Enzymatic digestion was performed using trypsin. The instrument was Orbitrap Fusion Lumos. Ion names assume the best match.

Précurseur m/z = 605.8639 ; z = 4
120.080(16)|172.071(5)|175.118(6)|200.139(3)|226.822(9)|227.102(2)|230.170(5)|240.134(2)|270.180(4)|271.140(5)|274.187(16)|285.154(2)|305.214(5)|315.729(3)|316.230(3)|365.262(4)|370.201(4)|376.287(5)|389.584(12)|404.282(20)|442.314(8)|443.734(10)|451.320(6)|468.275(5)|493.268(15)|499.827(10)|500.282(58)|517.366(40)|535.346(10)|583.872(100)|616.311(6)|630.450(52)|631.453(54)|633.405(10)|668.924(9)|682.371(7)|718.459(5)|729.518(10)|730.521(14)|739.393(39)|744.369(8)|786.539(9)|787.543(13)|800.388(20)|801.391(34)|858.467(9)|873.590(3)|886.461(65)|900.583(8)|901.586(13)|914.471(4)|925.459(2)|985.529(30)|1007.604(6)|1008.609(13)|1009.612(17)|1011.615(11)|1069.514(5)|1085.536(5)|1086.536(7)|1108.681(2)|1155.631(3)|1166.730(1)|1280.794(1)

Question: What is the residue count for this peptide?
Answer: The peptide is 14 residues long.

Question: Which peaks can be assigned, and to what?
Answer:
ion	m/z
y5 2+	583.872
b5	886.461
b4	739.393
b6	985.529
Imm-F	120.080
y5 3+	389.584
y4 2+	535.346
y3 2+	499.827
y6 2+	633.405
a5	858.467
y7 2+	668.924
y2 2+	442.314
b3	682.371
y1	451.320
b1	468.275
tag ion	305.214
y8 2+	718.459
internal VVA	270.180
b8	1155.631
y5	1166.730

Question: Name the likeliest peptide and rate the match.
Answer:
1. [+304.2071]-YVDGFVVAVPADK[+304.2071]K[+304.2071], probability 99%
Further peaks fit a co-eluting peptide: [+304.2071]-VILVGNLGQDPEVR [z=3] - y1 175.118, y2 274.187, y4 500.282, b2 517.366, b3 630.450, b4 729.518, b5 786.539, y7 800.388, b6 900.583